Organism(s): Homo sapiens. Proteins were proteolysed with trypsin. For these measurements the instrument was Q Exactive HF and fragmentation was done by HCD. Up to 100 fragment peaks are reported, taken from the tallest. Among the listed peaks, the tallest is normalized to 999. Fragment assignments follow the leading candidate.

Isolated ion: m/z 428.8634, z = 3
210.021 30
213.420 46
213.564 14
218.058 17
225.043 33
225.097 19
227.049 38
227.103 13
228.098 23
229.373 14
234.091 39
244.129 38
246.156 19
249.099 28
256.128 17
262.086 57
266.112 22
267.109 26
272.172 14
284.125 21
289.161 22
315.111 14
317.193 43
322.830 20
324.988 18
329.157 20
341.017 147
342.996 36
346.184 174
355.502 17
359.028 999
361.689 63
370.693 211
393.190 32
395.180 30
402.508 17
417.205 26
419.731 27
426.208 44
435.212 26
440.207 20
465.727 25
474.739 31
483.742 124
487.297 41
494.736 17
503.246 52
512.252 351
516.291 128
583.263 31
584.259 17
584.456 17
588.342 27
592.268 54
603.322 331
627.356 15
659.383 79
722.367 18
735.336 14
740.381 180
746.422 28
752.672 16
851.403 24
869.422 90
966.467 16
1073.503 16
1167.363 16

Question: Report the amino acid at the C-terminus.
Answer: R (arginine).

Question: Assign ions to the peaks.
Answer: 218.058 is int. C(cam)G | 225.097 is int. HS | 227.103 is int. PE | 234.091 is a2 | 249.099 is int. EH-H2O | 262.086 is b2 | 266.112 is int. GPE-H2O | 267.109 is int. EH | 284.125 is int. GPE | 289.161 is y3 | 315.111 is int. C(cam)GP | 322.830 is y9 3+ | 329.157 is y4-NH3 | 346.184 is y4 | 361.689 is y7-H2O 2+ | 370.693 is y7 2+ | 395.180 is y11 3+ | 426.208 is y8-H2O 2+ | 435.212 is y8 2+ | 474.739 is y9-H2O 2+ | 483.742 is y9 2+ | 503.246 is y10-H2O 2+ | 512.252 is y10 2+ | 516.291 is y5 | 583.263 is y11-H2O 2+ | 592.268 is y11 2+ | 603.322 is y6 | 722.367 is y7-H2O | 740.381 is y7 | 851.403 is y8-H2O | 869.422 is y8 | 966.467 is y9

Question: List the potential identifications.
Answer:
#1 TC(cam)GPEHSK(ac)GGGR, 99%